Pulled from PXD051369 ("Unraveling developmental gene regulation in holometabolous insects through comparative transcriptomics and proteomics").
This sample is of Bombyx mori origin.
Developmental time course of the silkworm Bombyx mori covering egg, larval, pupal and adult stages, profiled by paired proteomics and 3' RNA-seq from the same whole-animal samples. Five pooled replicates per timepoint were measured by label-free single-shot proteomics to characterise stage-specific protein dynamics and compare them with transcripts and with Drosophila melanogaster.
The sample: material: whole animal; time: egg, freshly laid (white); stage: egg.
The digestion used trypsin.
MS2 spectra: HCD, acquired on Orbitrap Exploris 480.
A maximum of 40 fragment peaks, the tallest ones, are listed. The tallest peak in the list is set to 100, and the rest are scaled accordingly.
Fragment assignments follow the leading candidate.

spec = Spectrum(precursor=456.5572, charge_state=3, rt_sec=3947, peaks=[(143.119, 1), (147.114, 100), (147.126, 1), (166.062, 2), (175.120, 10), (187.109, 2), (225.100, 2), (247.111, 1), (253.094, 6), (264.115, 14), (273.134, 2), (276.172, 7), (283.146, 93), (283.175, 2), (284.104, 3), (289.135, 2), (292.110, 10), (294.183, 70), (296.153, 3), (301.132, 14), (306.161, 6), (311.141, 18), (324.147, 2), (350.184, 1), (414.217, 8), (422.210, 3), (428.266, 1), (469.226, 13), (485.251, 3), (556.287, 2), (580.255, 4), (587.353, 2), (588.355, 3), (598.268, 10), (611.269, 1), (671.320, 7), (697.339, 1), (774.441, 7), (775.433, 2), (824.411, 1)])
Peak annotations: 175.120 (y1); 306.161 (y2); 469.226 (y3); 598.268 (y4); 697.339 (y5); 301.132 (b2); 414.217 (b3); 485.251 (b4); 556.287 (b5); 671.320 (b6); 289.135 (y2-NH3); 580.255 (y4-H2O); 273.134 (a2)
Match: YHIAADVEYMR
How sure: very likely
PTMs: none
Protein: Angiotensin-converting enzyme (B9X255)
Location: 506-516
Species: Bombyx mori
Order taken from the database: Y1-H2